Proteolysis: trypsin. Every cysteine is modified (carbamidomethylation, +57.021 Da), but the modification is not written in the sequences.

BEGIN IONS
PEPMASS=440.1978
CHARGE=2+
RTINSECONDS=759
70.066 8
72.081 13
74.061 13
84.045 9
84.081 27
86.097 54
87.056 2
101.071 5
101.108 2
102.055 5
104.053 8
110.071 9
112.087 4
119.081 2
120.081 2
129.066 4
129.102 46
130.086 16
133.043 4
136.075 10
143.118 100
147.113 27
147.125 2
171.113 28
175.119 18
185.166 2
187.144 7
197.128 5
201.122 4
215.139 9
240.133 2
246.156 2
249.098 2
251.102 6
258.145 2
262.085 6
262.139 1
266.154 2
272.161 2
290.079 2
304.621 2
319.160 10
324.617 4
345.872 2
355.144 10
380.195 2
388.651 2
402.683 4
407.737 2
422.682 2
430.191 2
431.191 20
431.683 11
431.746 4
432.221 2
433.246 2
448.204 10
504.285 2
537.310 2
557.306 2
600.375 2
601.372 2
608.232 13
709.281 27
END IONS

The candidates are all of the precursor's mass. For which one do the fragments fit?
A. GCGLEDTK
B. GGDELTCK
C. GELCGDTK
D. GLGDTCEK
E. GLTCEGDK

GLTCEGDK (E). Matches (b and y ions) = 1 for A, 1 for B, 1 for C, 4 for D and 10 for E.

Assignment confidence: 99%
Annotated peaks:
  143.118 a2
  86.097 imm(L/I)
  129.102 y1-H2O
  171.113 b2
  147.113 y1
  709.281 y6
  84.081 imm(K-NH3)
  431.191 prec-H2O^2
  130.086 y1-NH3
  608.232 y5
  74.061 imm(T)
  431.683 prec-NH3^2
  355.144 y6^2
  448.204 y4
  319.160 y3
  215.139 LT internal
  84.045 imm(E-H2O)
  187.144 LT-CO internal
  262.085 TC internal
  197.128 LT-H2O internal
  102.055 imm(E)
  402.683 y7-H2O^2
  133.043 imm(C(cam))
  272.161 b3
  430.191 y4-H2O
  304.621 y5^2
  290.079 CE internal
  101.108 imm(K)
  262.139 y2